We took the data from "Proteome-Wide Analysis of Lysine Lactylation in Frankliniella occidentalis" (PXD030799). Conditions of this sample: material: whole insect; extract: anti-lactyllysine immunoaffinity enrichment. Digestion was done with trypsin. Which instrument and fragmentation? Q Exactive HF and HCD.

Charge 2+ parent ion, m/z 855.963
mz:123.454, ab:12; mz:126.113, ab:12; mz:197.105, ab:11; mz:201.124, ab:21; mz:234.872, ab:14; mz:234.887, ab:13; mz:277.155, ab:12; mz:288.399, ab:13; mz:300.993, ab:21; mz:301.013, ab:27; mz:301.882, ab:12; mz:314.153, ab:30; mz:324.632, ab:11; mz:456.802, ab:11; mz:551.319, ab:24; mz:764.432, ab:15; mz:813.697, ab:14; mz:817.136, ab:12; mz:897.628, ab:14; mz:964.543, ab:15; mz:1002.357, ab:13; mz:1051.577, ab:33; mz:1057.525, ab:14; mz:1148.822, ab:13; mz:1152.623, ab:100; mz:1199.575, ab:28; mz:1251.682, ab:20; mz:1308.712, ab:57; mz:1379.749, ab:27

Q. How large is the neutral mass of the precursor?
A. Take the m/z, subtract 1.00728, multiply what remains by 2, and you get 1709.911 Da.

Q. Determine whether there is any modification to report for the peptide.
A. Yes, the peptide is modified: lactylation on K9.

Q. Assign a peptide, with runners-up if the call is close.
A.
* ISMAGVTSK[+72.0211]NVGYLAK (confidence 0.90)

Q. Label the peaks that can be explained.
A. 551.319 y5, 764.432 y7, 964.543 y8, 1051.577 y9, 1152.623 y10, 1251.682 y11, 1308.712 y12, 1379.749 y13, 201.124 b2, 314.153 b3-H2O, 277.155 internal YL

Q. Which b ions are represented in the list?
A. b2.